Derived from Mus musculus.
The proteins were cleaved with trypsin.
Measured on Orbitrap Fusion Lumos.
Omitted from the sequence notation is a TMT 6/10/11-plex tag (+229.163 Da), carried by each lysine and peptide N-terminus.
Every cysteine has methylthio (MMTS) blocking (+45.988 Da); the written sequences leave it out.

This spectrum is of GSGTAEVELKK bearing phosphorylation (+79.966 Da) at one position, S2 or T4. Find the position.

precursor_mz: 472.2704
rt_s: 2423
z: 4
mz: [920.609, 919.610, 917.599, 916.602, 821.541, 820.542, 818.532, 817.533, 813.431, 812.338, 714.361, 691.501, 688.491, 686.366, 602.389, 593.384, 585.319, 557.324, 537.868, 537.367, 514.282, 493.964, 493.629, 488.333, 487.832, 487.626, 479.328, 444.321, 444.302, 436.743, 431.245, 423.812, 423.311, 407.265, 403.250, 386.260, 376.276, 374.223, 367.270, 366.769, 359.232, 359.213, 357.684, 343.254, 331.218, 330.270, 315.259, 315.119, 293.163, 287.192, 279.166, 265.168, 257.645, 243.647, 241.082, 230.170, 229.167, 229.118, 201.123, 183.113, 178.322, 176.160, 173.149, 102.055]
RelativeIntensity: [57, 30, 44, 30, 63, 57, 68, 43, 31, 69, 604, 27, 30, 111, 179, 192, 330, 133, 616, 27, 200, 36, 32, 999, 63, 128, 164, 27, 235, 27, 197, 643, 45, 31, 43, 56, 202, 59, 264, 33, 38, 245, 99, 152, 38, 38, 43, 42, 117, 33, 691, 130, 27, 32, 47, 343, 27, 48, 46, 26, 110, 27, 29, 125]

b2 at 374.223 and b3 at 431.245 can be matched with the modification on T4, but not with it on S2. GSGT(ph)AEVELKK, with T4 as the site.

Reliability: 99%
Ions assigned: 488.33 is y4++ | 423.81 is y3++ | 537.87 is y5++ | 714.36 is b6-H3PO4 | 230.17 is tag ion | 585.32 is b5-H3PO4 | 367.27 is y2++ | 376.28 is y1 | 514.28 is b4-H3PO4 | 431.25 is b3 | 593.38 is y6-H2O++ | 602.39 is y6++ | 479.33 is y4-H2O++ | 102.06 is immonium E | 812.34 is b6 | 374.22 is b2 | 229.12 is int(EV) | 201.12 is int(EV-CO) | 403.25 is a3 | 287.19 is b1 | 813.43 is b7-H3PO4